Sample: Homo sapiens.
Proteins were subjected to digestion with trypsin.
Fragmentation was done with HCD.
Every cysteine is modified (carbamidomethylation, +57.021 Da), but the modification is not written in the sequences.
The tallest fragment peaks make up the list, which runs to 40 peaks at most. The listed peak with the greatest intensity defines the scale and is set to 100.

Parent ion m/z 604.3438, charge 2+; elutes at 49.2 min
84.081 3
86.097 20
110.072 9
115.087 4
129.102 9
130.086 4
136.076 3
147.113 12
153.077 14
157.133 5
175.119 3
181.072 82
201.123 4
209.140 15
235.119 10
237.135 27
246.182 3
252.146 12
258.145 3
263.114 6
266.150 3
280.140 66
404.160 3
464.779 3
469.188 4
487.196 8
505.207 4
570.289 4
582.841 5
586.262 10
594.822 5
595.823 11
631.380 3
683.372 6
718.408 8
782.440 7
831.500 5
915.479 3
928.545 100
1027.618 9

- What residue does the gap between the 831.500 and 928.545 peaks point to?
  The residue mass of proline (P) is 97.053, which matches the gap of 97.045.

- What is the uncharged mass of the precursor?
  1206.673 Da, which is the difference m/z − 1.00728 multiplied by 2.

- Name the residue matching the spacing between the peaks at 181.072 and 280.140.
  The interval measures 99.068 and matches valine (V), residue mass 99.068.

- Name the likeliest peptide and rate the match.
  #1 [Carbamyl]-HVPLSGSQIVK (firm)

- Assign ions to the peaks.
  928.55: y9
181.07: b1
280.14: b2
86.10: immonium L/I
153.08: a1
252.15: a2
147.11: y1
595.82: precursor-NH3²⁺
110.07: immonium H
129.10: y1-H2O
1027.62: y10
718.41: y7
831.50: y8
130.09: y1-NH3
201.12: internal LS
570.29: internal PLSGSQ
631.38: y6
258.15: internal LSG
464.78: y9²⁺
84.08: immonium K-NH3
246.18: y2

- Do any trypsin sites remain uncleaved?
  Missed cleavages: none.